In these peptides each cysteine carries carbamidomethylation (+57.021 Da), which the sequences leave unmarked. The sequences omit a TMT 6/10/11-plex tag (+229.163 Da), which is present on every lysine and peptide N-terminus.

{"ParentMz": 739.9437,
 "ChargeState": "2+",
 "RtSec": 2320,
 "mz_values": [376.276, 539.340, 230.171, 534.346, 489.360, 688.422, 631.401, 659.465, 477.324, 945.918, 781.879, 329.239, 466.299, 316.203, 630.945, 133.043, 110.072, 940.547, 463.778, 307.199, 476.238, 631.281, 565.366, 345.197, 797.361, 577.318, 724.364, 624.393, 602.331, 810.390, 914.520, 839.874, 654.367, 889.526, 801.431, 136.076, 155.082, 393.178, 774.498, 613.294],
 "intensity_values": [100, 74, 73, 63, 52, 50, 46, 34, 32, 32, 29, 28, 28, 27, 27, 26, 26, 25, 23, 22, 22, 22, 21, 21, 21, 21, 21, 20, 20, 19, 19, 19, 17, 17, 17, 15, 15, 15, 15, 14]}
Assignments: [(110.072, "immonium H"), (136.076, "immonium Y"), (230.171, "cleaved tag"), (329.239, "b1"), (376.276, "y1"), (466.299, "b2"), (539.340, "y2"), (565.366, "b3"), (654.367, "y3"), (801.431, "y4"), (914.520, "y5"), (940.547, "b6")]
Peptide matches:
1. VHVIFN[Deamidated]YK [almost certain]
Monoisotopic mass: 1477.8699 Da; Bond coverage: 7 of 7; Protein match: Calreticulin (Calr, P18418); Residues the ladder does not order: none

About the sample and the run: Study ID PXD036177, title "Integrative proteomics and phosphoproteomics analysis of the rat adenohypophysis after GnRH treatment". The origin of the sample is Rattus norvegicus. Protease for the digest: trypsin. Instrument: Q Exactive HF (fragmentation by HCD).